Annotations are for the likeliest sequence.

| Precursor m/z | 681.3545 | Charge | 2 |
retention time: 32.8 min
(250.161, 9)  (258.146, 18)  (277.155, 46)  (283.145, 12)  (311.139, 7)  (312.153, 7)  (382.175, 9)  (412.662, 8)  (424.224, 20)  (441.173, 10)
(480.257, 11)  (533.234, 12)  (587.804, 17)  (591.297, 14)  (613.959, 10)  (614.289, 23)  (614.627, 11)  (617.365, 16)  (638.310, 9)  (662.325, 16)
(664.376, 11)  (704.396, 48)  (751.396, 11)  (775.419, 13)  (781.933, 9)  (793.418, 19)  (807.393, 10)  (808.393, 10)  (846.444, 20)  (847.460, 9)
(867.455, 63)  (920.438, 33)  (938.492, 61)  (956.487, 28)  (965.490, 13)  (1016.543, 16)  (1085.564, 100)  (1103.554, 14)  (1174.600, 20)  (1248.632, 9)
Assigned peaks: 277.155 (b2), 283.145 (int YF-CO), 311.139 (int YF), 382.175 (int YFA), 424.224 (b3), 617.365 (y5), 704.396 (y6), 867.455 (y7), 938.492 (y8), 1085.564 (y9), 1248.632 (y10)
Hits:
1) LYFAYSTILDR (prob. 0.90)
Calculated mass: 1360.7027 Da; Intensity explained: 49%; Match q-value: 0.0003; Protein match: Gamma-glutamylcyclotransferase (MXAN_3680, Q1D656); Location: 22-32; Measured neutral mass: 1360.694 Da; Residues whose order the peaks leave open: T7-R11

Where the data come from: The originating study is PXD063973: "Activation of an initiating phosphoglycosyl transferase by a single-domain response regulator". This one is from Myxococcus xanthus DK 1622. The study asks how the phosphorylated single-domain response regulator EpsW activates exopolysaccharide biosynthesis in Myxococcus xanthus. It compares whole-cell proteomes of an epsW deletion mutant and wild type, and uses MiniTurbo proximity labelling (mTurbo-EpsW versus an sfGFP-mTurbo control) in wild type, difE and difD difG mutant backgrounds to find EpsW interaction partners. Conditions of this sample: strain: DK1622 background; material: cells. Proteins were cut into peptides with trypsin. Precursors were fragmented using HCD; instrument: Orbitrap Exploris 480.